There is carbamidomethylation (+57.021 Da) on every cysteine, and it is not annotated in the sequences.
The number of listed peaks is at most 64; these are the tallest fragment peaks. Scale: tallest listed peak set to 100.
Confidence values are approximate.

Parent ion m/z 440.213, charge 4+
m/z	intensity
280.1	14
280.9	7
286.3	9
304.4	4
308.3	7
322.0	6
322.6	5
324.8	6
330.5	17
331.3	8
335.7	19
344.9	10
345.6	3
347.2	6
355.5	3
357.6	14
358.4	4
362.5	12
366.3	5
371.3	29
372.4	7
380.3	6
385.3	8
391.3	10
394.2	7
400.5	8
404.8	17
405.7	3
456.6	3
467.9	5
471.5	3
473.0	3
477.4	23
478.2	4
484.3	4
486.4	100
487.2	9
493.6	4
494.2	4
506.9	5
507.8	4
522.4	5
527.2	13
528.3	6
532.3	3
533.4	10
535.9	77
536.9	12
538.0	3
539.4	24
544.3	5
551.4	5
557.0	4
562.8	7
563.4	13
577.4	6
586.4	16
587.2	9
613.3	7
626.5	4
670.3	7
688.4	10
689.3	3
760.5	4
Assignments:
y3	347.2
y4	484.3
y5	613.3
y6++	371.3
y7+++	286.3
y8++	486.4
y9++	535.9
y9+++	357.6
y10++	586.4
y13+++	539.4
b3	280.1
b6	688.4
b6++	344.9
y8-H2O++	477.4
b7-H2O++ or y10-H2O+++	385.3
b6 13C	689.3
Sequence: AAHCFTVDDKEHSIK (0.99)
PTMs: only the fixed ones
Theoretical neutral mass: 1756.8203 Da
Explained intensity: 52%
Bonds covered: 10 of 14
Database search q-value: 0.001
Protein match: Complement factor B (CFB, P00751)
Protein positions: 524-538
Protein's organism: Homo sapiens
Observed mass: 1756.823 Da
Specificity: one end was not made by the enzyme

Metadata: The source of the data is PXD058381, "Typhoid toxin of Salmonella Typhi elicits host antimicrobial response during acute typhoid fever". Species of origin: Homo sapiens. Experimental condition: material: blood plasma, immunodepleted of 14 abundant proteins. Digestion protease: trypsin. Spectra from LTQ Orbitrap Elite, fragmentation method CID. MS2 resolution: low (0.5 m/z tolerance).